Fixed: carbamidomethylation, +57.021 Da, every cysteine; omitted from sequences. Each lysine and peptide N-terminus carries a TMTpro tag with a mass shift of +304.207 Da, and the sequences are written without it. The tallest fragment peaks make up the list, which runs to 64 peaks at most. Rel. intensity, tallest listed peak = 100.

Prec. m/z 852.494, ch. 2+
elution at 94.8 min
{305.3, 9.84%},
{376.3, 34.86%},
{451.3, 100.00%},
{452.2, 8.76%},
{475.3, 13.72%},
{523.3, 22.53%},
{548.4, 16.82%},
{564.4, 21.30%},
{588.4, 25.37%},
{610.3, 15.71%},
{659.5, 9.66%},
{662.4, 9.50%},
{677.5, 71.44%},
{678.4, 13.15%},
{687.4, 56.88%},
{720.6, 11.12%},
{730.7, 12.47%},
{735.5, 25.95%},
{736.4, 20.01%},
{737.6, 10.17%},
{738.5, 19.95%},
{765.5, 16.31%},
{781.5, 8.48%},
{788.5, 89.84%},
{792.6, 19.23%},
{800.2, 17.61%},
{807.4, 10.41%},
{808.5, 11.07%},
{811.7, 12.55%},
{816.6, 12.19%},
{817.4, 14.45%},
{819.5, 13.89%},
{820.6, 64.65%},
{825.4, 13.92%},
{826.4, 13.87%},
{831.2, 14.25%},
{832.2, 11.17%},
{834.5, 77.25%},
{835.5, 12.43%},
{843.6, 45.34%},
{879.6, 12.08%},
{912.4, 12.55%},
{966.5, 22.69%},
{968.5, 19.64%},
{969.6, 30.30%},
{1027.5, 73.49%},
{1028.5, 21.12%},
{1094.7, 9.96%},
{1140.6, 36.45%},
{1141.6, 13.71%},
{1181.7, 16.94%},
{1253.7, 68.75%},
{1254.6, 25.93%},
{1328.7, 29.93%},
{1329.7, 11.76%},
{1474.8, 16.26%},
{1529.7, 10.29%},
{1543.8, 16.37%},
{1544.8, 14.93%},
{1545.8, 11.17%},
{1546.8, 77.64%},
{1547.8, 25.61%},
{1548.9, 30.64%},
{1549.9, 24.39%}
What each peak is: 451.3 (y1 +K), 564.4 (y2 +I), 677.5 (y3 +L), 792.6 (y4 +D), 879.6 (y5 +S), 966.5 (y6 +S), 1094.7 (y7 +Q), 1181.7 (y8 +S), 1328.7 (y9 +F), 376.3 (b1 +A), 523.3 (b2 +F), 610.3 (b3 +S), 738.5 (b4 +Q), 825.4 (b5 +S), 912.4 (b6 +S), 1027.5 (b7 +D), 1140.6 (b8 +L), 1253.7 (b9 +I), 659.5 (y3-18), 807.4 (b5-18), 843.6 (precursor-18^2), 452.2 (y1 M+1), 678.4 (y3 M+1), 1028.5 (b7 M+1), 1141.6 (b8 M+1), 1254.6 (b9 M+1), 1329.7 (y9 M+1)
Matches: {"AFSQSSDLIK": "99%"}
Molecular formula: C64[13C]14H128N14[15N]4O23
Calculated mass: 1702.9751 Da
Explained intensity: 46%
Bonds covered: 9 of 9
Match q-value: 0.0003
Order taken from the database: none

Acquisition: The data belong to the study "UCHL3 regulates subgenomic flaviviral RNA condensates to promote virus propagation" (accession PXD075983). Organism: Homo sapiens. Recorded for this sample: strain: HEK293; material: streptavidin pulldown of cell lysate; extract: biotinylated proteins (BASU proximity labelling, streptavidin enrichment); mixed conditions: ZIKV sfRNA-BoxB or control RNA motif, Zika virus or mock infection. Digestion enzyme: trypsin. MS instrument: Q Exactive HF | fragmentation: CID. Expect fragment mass errors of up to 0.5 m/z.